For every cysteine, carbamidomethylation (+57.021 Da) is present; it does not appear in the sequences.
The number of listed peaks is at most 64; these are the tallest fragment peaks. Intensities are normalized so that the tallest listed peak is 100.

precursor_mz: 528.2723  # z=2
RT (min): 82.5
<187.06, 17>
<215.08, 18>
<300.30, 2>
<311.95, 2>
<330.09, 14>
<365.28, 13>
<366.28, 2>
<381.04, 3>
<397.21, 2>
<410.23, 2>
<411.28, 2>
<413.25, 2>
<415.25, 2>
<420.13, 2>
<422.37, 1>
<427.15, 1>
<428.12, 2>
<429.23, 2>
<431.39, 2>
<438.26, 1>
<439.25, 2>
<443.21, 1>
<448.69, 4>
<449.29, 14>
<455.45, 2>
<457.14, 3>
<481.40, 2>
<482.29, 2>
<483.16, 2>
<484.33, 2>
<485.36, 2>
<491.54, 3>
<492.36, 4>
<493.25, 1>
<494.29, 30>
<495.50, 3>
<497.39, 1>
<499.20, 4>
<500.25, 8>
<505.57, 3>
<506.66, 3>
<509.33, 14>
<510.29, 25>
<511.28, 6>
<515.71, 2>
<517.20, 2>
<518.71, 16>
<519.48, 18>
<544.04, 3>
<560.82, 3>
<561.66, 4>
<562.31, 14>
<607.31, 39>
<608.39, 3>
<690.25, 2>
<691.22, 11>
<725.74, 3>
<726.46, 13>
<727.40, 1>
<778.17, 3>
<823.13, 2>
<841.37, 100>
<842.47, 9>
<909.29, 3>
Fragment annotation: [(500.25, "y4"), (726.46, "y6 +LI"), (841.37, "y7 +D"), (215.08, "b2 +DV"), (330.09, "b3 +D"), (443.21, "b4 +L"), (482.29, "y4-H2O"), (187.06, "a2"), (519.48, "prec-H2O++"), (727.40, "y6 isotope"), (842.47, "y7 isotope")]
Peptide call: DVDLIESMK(+6)
Match confidence: probable
PTMs: a heavy SILAC label on K9; Calculated monoisotopic mass: 1054.5312 Da; Share of listed intensity explained: 42%; Bonds covered: 4 of 8; Protein: V-type proton ATPase subunit E (VMA4, P22203); Location: 145-153; Species: Saccharomyces cerevisiae; Observed mass: 1054.530 Da; Residues whose order the peaks leave open: D1-V2, E6-K9

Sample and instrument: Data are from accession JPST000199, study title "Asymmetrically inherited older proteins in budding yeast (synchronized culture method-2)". Sample species: Saccharomyces cerevisiae. Sample conditions: run type: fraction series; material: mother cells; time: one synchronized cell cycle from virgin G1 cells; fraction: 1. The protease here was trypsin. Acquisition was done on LTQ Orbitrap. Fragments were measured at unit resolution, so match them within 0.5 m/z.